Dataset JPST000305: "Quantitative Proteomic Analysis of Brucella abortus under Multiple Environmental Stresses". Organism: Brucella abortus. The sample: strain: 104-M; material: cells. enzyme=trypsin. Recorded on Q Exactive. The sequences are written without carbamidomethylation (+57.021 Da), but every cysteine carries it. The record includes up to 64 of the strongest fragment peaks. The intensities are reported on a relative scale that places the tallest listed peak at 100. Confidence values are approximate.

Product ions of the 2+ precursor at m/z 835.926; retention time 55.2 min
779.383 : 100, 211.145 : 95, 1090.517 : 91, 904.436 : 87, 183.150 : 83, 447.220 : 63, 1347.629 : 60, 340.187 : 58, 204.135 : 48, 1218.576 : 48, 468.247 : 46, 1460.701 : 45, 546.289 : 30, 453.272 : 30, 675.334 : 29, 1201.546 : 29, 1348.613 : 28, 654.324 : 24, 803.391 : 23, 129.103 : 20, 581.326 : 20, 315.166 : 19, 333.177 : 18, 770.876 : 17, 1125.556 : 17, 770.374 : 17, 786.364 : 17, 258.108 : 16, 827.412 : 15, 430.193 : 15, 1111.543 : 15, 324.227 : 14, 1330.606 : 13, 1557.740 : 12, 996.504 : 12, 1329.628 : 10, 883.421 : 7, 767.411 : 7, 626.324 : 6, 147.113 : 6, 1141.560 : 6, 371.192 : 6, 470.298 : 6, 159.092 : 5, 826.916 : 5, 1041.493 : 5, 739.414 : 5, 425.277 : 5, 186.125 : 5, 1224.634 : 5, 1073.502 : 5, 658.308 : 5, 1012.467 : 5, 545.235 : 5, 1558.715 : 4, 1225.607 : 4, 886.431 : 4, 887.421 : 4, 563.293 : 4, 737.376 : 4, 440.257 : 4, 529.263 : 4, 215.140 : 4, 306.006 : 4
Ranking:
#1 IPLEQWTQEVNEGK [near certain, 99%]
Mods: none
Intensity explained: 93%
Bonds covered: 13 of 13
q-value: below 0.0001
Protein's organism: Brucella abortus
Peak labels: y1 147.113, y2 204.135, y3 333.177, y4 447.220, y5 546.289, y6 675.334, y7 803.391, y8 904.436, y9 1090.517, y10 1218.576, y11 1347.629, y12 1460.701, y13 1557.740, y13 2+ 779.383, b2 211.145, b3 324.227, b4 453.272, b5 581.326, b6 767.411, b8 996.504, b9 1125.556, b10 1224.634, y1-H2O 129.103, y2-H2O 186.125, y3-H2O 315.166, y4-NH3 430.193, y5-NH3 529.263, y6-NH3 658.308, y7-NH3 786.364, y8-H2O 886.431, y8-NH3 887.421, y9-NH3 1073.502, y10-NH3 1201.546, y11-H2O 1329.628, y11-NH3 1330.606, y13-H2O 2+ 770.374, y13-NH3 2+ 770.876, a2 183.150, a4 425.277, a6 739.414, precursor-H2O 2+ 826.916, precursor-NH3 2+ 827.412, internal EQ 258.108, internal PLE 340.187, internal LEQ 371.192, internal PLEQ 468.247, internal EQWT 545.235, internal PLEQW 654.324, immonium W 159.092